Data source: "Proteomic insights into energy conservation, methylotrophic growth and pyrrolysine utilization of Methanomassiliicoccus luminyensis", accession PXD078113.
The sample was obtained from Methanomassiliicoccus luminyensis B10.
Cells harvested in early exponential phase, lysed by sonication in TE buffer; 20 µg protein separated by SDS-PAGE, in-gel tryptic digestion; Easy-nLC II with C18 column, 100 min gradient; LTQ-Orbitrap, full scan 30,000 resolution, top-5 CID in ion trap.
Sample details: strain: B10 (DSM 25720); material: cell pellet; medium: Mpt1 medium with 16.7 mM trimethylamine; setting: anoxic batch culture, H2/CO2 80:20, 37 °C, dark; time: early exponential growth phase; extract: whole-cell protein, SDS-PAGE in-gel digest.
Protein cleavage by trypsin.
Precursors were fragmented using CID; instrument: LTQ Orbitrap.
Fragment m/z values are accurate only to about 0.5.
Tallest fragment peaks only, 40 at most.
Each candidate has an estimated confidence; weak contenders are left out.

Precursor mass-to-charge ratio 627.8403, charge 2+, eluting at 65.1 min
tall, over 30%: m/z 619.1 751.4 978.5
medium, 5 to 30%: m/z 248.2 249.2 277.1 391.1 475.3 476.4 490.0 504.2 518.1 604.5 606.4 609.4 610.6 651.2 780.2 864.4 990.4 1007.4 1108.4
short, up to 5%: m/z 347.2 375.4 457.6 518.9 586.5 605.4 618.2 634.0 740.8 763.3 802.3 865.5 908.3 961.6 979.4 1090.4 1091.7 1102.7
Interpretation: YINLFEQVTK (prob. 99%)
Modified residues: none
Chemical formula: C59H91N13O17
Calculated monoisotopic mass: 1253.6656 Da
Error: +0.4 ppm
Matched intensity: 89%
Protein match: Probable transcription termination protein NusA (nusA, R9TCN9)
Position in protein: 14-23
Residues whose order the peaks leave open: Y1-I2
Identified fragments:
y2 248.2
a2 249.2
b2 277.1
y3 347.2
b3 391.1
y4 475.3
a4 476.4
y8++ 490.0
b4 504.2
y5 604.5
y5 isotope 605.4
p-H2O++ 619.1
b5 651.2
y6 751.4
b6-NH3 763.3
b6 780.2
y7 864.4
y7 isotope 865.5
b7 908.3
y8-NH3 961.6
y8 978.5
b8-NH3 990.4
b8 1007.4
b9-H2O 1090.4
b9 1108.4